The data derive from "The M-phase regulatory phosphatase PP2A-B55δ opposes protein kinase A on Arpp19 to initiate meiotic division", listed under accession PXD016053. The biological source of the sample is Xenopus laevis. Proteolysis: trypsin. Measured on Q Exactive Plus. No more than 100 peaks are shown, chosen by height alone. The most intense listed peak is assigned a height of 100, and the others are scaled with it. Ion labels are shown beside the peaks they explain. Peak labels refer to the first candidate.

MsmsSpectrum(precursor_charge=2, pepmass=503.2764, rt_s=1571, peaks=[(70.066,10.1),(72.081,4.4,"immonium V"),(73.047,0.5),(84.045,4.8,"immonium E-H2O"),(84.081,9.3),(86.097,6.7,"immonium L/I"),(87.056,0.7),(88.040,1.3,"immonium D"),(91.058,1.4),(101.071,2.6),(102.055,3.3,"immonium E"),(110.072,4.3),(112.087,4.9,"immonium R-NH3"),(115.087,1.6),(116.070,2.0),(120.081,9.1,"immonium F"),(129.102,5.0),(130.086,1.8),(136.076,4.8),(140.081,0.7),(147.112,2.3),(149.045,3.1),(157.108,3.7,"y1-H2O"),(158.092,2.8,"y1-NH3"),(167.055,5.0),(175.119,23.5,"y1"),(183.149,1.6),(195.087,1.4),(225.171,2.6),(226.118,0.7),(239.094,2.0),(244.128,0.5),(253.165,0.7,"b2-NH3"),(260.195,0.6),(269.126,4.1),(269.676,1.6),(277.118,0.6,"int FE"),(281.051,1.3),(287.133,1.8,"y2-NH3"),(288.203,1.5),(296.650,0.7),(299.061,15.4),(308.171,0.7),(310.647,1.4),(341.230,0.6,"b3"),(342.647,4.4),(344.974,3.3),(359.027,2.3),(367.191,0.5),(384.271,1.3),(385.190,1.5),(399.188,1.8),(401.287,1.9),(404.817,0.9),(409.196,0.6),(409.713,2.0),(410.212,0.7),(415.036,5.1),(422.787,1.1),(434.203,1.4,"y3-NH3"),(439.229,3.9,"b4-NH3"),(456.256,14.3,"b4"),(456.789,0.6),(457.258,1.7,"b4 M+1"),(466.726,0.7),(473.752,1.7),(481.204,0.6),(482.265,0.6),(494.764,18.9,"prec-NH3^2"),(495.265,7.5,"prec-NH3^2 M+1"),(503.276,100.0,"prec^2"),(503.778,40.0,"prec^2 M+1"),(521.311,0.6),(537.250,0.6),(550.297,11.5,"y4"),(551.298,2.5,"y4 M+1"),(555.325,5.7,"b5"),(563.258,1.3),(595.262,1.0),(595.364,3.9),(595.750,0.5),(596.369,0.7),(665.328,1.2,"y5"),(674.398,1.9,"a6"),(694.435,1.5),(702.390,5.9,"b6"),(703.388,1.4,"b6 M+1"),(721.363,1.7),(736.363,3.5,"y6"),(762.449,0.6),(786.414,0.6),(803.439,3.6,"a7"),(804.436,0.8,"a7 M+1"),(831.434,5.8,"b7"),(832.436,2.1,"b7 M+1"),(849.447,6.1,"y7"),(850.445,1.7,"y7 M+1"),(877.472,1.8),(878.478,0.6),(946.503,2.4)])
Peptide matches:
- RLADVFER - secure, 99%
Modified residues: none
Molecular formula: C44H72N14O13
Monoisotopic mass: 1004.5403 Da
Error: -2.1 ppm